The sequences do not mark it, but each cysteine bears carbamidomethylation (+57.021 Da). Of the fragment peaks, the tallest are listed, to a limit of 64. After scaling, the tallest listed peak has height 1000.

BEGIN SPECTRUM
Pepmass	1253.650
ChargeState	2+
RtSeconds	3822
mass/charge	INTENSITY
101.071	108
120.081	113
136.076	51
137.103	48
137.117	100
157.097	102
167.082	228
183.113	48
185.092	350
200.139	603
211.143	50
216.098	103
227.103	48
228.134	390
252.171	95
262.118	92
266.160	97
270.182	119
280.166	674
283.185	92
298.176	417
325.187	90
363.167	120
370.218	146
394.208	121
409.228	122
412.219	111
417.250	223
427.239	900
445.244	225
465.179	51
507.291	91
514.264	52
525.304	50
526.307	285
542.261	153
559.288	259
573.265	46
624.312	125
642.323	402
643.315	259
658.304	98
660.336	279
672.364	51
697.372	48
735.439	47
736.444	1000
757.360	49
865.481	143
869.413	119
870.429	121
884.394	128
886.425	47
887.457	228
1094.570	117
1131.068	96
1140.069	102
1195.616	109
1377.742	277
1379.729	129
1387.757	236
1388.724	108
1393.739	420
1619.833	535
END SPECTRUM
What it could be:
- NIPSIFNTPEPTTTQEPLVGSQK(+8) | secure
Calculated monoisotopic mass: 2505.2842 Da | Backbone bonds with an ion: 13 of 22 | From protein: HMG box transcription factor BBX (BBX, Q8WY36) | Position in protein: 802-824 | Protein's organism: Homo sapiens | Measured neutral mass: 2505.285 Da | Residues whose order the peaks leave open: N1-I2, N7-T8, P9-E10, P11-Q15, P17-L18, Q22-K23
Fragment ions:
- 101.071: imm. Q
- 120.081: imm. F
- 137.117: y1-H2O+
- 157.097: internal VG
- 167.082: internal PS-H2O
- 185.092: internal PS
- 200.139: a2+
- 211.143: internal IP
- 216.098: internal NT
- 227.103: internal PE
- 228.134: b2+
- 262.118: internal FN
- 266.160: y2-NH3+
- 270.182: internal LVG
- 280.166: internal IPS-H2O
- 283.185: y2+
- 298.176: internal IPS
- 325.187: b3+
- 363.167: internal FNT
- 370.218: y3+
- 394.208: b4-H2O+
- 409.228: y4-H2O+
- 412.219: b4+
- 427.239: y4+
- 445.244: internal PSIF
- 507.291: b5-H2O+
- 525.304: b5+
- 526.307: y5+
- 559.288: internal PSIFN
- 658.304: internal PTTTQE
- 660.336: internal PSIFNT
- 672.364: b6+
- 697.372: y13++
- 736.444: y7+
- 865.481: y8+
- 870.429: b8-NH3+
- 887.457: b8+
- 1131.068: y21-H2O++
- 1393.739: y13+
- 1619.833: y15+

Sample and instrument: The sample was prepared from Homo sapiens. Sample details: strain: HEK293T; material: nuclear extract pull-down; extract: mononucleosome pull-down, in-gel digest; bait: H2AK119ub1 mononucleosome and unmodified H2A mononucleosome mixed. Peptides were generated by digestion with trypsin. Acquisition: HCD on Q Exactive.